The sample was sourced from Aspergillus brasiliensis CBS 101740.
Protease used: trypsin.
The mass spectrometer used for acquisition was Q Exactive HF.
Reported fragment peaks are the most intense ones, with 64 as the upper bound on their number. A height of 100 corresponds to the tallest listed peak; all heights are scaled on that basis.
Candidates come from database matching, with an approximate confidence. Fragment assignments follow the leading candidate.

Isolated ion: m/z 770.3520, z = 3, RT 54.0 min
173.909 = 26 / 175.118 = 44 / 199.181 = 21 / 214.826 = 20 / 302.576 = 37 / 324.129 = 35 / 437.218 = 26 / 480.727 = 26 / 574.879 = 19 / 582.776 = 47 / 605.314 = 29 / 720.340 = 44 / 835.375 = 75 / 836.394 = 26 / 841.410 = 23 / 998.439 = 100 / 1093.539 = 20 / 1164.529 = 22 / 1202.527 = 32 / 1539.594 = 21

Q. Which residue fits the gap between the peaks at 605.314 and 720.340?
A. Peak-to-peak difference 115.026; matches aspartate (D), residue mass 115.027.

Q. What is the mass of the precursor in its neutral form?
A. 2308.034 Da, the result of (m/z minus 1.00728) times 3.

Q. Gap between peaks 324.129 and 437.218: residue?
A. Here the gap is 113.089, a match for leucine or isoleucine (L/I) with its residue mass of 113.084.

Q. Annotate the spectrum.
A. 175.118 [y1]; 324.129 [b3]; 437.218 [b4]; 480.727 [b9++]; 582.776 [b11++]; 605.314 [y5]; 720.340 [y6]; 835.375 [y7]; 998.439 [y8]; 1164.529 [b11]; 1202.527 [y10]

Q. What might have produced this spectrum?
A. ADHIIHTGDFGFYDDTSLER
Estimated confidence: 0.99

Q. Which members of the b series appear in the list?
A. b3, b4, b9 and b11.

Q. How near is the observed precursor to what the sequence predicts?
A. Against the calculated m/z of 770.3538, the error is -2.4 ppm.

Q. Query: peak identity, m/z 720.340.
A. m/z 720.340 = y6; the last 6 residues (DTSLER), charge 1+.

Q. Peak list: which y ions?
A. y1, y5, y6, y7, y8 and y10.